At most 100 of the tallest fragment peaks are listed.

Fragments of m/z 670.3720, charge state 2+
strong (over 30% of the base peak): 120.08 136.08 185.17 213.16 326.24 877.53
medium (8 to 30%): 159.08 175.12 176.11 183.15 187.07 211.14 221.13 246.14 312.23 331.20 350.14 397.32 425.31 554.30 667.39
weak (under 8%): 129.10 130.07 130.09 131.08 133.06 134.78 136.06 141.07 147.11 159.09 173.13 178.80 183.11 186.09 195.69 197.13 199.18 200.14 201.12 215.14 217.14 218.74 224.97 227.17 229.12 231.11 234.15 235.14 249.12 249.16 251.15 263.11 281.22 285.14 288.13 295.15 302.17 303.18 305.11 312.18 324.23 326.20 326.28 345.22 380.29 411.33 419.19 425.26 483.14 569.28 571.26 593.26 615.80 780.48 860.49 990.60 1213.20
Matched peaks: 175.12 y1 +R, 312.18 y2 +H, 425.26 y3 +L, 554.30 y4 +E, 667.39 y5 +I, 780.48 y6 +L, 877.53 y7 +P, 990.60 y8 +L, 187.07 b2 +GE, 350.14 b3 +Y, 295.15 y2-NH3, 860.49 y7-NH3, 159.08 a2, 324.23 int LPL, 136.08 imm Y
Top hit: GEYLPLIELHR, probability 0.99
Mods: none
Theoretical neutral mass: 1338.7296 Da
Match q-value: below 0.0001
Protein match: Chemotaxis protein CheA (cheA, B4EYQ3)
Protein positions: 634-644
Protein's organism: Proteus mirabilis
Neutral mass: 1338.729 Da
Order not fixed by the main ion series: G1-E2

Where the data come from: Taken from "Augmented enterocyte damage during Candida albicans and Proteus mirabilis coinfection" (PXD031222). Species listed for the study: Candida albicans and Proteus mirabilis HI4320. The sample: strain: HI4320; medium: KBM cell culture medium; treatment: none (unconditioned medium); time: 5 h. Proteins were digested with trypsin. The spectra were recorded on Q Exactive HF.